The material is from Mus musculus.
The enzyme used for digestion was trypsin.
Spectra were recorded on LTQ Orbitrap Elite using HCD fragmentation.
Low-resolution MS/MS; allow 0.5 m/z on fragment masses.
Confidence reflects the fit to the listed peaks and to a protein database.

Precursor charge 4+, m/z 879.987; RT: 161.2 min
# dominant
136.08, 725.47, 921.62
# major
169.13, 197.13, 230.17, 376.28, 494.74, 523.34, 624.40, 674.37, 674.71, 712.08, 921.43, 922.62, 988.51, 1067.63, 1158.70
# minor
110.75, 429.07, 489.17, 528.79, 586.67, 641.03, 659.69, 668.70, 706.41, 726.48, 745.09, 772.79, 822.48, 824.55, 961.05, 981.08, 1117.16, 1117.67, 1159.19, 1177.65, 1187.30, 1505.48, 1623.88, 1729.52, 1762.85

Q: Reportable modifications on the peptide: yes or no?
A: Yes, modified as follows: a TMT 6/10/11-plex tag on the N-terminus, a TMT 6/10/11-plex tag on K10 and a TMT 6/10/11-plex tag on K24.

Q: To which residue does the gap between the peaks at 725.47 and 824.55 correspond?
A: The residue matching the gap of 99.08 is valine (V), residue mass 99.07.

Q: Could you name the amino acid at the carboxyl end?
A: Lysine, symbol K.

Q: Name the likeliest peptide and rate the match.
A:
#1 [TMT6plex]-RNEDEDSPNK[TMT6plex]LYTLVTYVPVTTFK[TMT6plex] (99%)

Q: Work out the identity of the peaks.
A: 136.08 (imm(Y)) | 376.28 (y1) | 494.74 (b6 2+) | 523.34 (y2) | 624.40 (y3) | 641.03 (b12 3+) | 668.70 (b13-H2O 3+ or b13-NH3 3+) | 674.71 (b13 3+) | 712.08 (b14 3+) | 725.47 (y4) | 726.48 (y4 isotope) | 822.48 (b10 2+) | 824.55 (y5) | 921.62 (y6) | 922.62 (y6 isotope) | 988.51 (b6) | 1067.63 (b14 2+) | 1117.16 (b15 2+) | 1158.70 (b16-H2O 2+)

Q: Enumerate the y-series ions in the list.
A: y1, y2, y3, y4, y5 and y6.

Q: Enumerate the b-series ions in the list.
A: b6, b10, b12, b13, b14 and b15.

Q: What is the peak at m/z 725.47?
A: The ion y4 accounts for m/z 725.47: the last 4 residues (TTFK), charge 1+.